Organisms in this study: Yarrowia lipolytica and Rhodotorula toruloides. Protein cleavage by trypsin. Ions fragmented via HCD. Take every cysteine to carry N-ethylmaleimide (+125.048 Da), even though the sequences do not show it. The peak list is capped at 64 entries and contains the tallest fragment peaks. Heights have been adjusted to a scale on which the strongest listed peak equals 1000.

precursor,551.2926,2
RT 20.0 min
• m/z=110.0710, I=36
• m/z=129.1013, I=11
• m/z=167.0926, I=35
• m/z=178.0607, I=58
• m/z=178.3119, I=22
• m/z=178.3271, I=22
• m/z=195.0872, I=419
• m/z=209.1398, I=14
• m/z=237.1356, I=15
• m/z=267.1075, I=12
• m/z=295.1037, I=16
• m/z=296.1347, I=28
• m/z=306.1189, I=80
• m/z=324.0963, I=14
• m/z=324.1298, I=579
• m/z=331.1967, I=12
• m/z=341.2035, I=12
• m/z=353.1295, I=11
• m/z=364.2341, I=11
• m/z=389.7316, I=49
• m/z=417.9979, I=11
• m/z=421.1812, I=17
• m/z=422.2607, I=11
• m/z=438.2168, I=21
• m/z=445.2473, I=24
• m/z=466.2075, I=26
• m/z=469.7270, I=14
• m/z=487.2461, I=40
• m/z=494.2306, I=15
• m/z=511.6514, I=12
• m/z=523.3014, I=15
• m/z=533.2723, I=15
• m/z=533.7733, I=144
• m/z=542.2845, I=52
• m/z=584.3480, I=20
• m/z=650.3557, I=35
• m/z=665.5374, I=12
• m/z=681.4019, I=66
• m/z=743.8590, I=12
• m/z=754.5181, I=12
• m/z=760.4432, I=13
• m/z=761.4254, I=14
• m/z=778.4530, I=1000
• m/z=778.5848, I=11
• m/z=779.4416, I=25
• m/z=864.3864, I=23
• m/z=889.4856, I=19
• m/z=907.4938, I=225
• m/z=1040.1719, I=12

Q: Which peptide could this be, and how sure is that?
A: GHEPPPRPSK [confident]

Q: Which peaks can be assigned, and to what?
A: 110.0710 is H immonium, 129.1013 is y1-H2O, 167.0926 is a2, 195.0872 is b2, 267.1075 is HE internal, 296.1347 is a3, 306.1189 is b3-H2O, 324.1298 is b3, 331.1967 is y3, 341.2035 is y6++, 389.7316 is y7++, 421.1812 is b4, 445.2473 is y8-H2O++, 469.7270 is b9-NH3++, 542.2845 is p-H2O++, 584.3480 is y5, 681.4019 is y6, 760.4432 is y7-H2O, 761.4254 is y7-NH3, 778.4530 is y7, 889.4856 is y8-H2O, 907.4938 is y8

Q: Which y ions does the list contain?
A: y3, y5, y6, y7 and y8.

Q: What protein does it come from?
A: 60S ribosomal protein l3 (Rt10032_c17g5922, A0A511KPN8, Rhodotorula toruloides), residues 784 to 793 (shared; other genes: 2).

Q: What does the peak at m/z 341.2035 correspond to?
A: The signal at m/z 341.2035 corresponds to y6++, namely the last 6 residues (PPRPSK), charge 2+.